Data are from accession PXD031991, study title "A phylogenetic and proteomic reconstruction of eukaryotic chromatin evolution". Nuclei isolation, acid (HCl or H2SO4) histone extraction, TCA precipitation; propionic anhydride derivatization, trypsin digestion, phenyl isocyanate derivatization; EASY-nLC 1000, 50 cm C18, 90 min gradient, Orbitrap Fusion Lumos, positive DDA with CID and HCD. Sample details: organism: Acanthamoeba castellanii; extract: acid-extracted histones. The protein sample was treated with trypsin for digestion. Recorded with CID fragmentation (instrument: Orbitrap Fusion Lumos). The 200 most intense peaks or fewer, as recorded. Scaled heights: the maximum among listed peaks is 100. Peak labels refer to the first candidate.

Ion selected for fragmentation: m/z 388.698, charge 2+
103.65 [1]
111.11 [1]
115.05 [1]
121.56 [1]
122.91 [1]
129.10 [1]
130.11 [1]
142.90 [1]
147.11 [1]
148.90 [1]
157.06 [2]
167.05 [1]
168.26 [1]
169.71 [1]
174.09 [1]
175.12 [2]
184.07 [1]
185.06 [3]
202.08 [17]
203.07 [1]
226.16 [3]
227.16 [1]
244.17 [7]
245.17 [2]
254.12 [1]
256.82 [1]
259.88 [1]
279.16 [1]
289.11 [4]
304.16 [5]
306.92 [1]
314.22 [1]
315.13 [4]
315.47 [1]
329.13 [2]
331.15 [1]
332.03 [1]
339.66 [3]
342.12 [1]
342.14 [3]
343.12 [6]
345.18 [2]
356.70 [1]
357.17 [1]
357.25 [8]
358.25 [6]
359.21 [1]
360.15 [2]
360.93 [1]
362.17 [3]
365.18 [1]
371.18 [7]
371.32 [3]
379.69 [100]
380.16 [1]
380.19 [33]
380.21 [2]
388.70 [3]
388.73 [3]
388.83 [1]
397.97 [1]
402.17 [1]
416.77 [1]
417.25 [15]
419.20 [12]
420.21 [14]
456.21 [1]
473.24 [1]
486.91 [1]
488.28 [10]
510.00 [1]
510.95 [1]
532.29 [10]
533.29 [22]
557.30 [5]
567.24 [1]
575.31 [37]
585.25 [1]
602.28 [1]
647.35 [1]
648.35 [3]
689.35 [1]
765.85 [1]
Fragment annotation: 175.12 = y1+, 304.16 = y2+, 417.25 = y3+, 488.28 = y4+, 575.31 = y5+, 689.35 = y6+, 345.18 = y6++, 202.08 = b2+, 289.11 = b3+, 360.15 = b4+, 473.24 = b5+, 602.28 = b6+, 557.30 = y5-H2O+, 279.16 = y5-H2O++, 184.07 = b2-H2O+, 185.06 = b2-NH3+, 342.14 = b4-H2O+, 343.12 = b4-NH3+, 456.21 = b5-NH3+, 585.25 = b6-NH3+, 174.09 = a2+, 379.69 = precursor-H2O++, 380.19 = precursor-NH3++, 388.70 = precursor++
Candidate peptides: {"SNSALER": "99%"}
Modified residues: none | Chemical formula: C30H53N11O13 | Matched intensity: 64% | Bonds covered: 6 of 6 | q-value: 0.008 | Stretches of unproven order: none